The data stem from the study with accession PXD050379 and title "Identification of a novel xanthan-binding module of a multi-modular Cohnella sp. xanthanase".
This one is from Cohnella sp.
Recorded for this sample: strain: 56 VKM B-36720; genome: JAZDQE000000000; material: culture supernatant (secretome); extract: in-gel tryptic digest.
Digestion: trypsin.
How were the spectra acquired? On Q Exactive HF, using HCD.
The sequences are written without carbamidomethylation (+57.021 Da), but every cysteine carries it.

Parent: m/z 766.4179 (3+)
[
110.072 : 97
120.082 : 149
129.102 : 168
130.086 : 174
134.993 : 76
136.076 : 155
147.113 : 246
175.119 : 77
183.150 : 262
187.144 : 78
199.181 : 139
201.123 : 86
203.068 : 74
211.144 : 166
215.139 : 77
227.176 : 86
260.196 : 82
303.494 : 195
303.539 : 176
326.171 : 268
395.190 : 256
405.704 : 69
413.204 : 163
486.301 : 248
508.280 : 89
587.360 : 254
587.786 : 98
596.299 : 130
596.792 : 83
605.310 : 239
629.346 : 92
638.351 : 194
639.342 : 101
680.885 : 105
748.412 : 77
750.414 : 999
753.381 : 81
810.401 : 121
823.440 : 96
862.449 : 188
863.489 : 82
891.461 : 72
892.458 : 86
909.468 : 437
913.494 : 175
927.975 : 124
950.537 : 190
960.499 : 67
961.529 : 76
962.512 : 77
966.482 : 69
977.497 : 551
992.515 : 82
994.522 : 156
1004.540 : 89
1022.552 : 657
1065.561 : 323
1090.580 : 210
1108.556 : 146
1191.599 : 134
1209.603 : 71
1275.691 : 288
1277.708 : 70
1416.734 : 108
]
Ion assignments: -
Proposed sequence: unidentified
Observed mass: 2296.232 Da